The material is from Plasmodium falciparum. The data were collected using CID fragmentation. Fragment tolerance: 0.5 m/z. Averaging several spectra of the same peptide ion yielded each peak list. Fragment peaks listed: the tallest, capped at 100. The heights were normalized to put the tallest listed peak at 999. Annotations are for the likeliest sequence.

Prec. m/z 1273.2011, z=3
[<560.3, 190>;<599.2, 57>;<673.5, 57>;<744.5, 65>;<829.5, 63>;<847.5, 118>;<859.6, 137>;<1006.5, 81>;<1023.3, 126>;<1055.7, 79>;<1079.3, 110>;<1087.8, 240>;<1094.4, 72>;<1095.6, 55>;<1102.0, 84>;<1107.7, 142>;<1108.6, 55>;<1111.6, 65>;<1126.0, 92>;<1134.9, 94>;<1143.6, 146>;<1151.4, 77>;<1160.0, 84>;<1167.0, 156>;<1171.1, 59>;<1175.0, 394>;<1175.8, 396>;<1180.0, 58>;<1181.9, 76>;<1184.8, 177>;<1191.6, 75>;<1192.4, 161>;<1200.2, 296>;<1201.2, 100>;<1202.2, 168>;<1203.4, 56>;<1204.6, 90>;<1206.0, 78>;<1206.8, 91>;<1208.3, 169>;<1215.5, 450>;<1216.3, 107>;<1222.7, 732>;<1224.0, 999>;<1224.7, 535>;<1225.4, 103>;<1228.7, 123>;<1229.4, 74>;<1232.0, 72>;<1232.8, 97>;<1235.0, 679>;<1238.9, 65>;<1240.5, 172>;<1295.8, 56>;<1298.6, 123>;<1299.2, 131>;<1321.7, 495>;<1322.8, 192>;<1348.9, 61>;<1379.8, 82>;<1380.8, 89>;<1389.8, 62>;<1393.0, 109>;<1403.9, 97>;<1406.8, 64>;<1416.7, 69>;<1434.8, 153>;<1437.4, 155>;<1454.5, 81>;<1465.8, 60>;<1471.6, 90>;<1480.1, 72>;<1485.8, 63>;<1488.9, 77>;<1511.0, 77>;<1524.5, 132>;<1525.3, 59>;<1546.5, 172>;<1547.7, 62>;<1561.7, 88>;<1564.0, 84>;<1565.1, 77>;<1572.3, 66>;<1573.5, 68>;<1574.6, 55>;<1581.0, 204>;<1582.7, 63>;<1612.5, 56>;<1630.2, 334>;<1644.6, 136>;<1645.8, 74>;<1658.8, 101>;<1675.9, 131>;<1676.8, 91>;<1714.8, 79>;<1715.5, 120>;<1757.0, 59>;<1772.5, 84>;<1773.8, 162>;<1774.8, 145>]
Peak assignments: y5 560.3 | y6 673.5 | y7 744.5 | y8 859.6 | y9 1006.5 | y10 1107.7 | y11 1222.7 | y12 1321.7 | y13 1434.8 | y18^2+ 1023.3 | y19^2+ 1087.8 | y25^2+ 1437.4 | y26^2+ 1511.0 | y27^2+ 1561.7 | b11 1416.7 | b13 1644.6 | b14 1773.8 | b19^2+ 1192.4 | b21^2+ 1298.6 | b24^2+ 1480.1 | b29^2+ 1714.8 | b5-H3PO4 599.2 | b19-H3PO4^2+ 1143.6 | b20-H3PO4^2+ 1200.2 | b25-H3PO4^2+ 1488.9 | y11-H2O or b10-H3PO4 1204.6 | y10 isotope 1108.6 | y12 isotope 1322.8 | b13 isotope 1645.8 | b14 isotope 1774.8
Leading candidate: S[+79.9663]TK[+42.0106]EETFNNENDIEGNT[+79.9663]EEIVDTFDALGLNEK, 40%; ST[+79.9663]K[+42.0106]EETFNNENDIEGNT[+79.9663]EEIVDTFDALGLNEK, 30%; STK[+42.0106]EET[+79.9663]FNNENDIEGNT[+79.9663]EEIVDTFDALGLNEK, 25%; [+42.0106]-S[+79.9663]TKEETFNNENDIEGNT[+79.9663]EEIVDTFDALGLNEK, 5%